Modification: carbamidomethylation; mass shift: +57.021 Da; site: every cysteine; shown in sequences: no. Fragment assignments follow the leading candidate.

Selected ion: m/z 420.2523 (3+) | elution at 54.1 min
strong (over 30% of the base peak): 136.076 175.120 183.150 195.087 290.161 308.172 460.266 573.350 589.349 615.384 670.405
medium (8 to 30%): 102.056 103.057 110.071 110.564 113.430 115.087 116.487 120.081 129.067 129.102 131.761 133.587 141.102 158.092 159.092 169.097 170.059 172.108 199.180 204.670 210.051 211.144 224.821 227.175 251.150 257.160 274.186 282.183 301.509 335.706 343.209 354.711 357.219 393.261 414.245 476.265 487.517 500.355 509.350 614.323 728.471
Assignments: y1 +R (175.12), y2 +V (274.19), y3 +W (460.27), y4 +I (573.35), y5 +P (670.41), y5(2+) (335.71), b2 +HG (195.09), b3 +L (308.17), b6 +LPA (589.35), y1-17 (158.09), y2-17 (257.16), b3-18 (290.16), parent-18(3+) (414.25), int. PA-28 (141.10), int. PA (169.10), int. LP-28 (183.15), int. LL-28 (199.18), int. LP (211.14), int. LL (227.18), int. LPA (282.18), immonium H (110.07), immonium W (159.09)
Best match: HGLLPAPIWVR
Estimated confidence: almost certain, 99%
Elemental formula: C61H95N17O12; Calculated monoisotopic mass: 1257.7346 Da; Explained intensity: 61%; Measured neutral mass: 1257.735 Da; Residues the ladder does not order: H1-G2, L4-A6

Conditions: Species of origin: Streptomyces peucetius subsp. caesius. Digestion protease: trypsin. Setup: Q Exactive HF, HCD.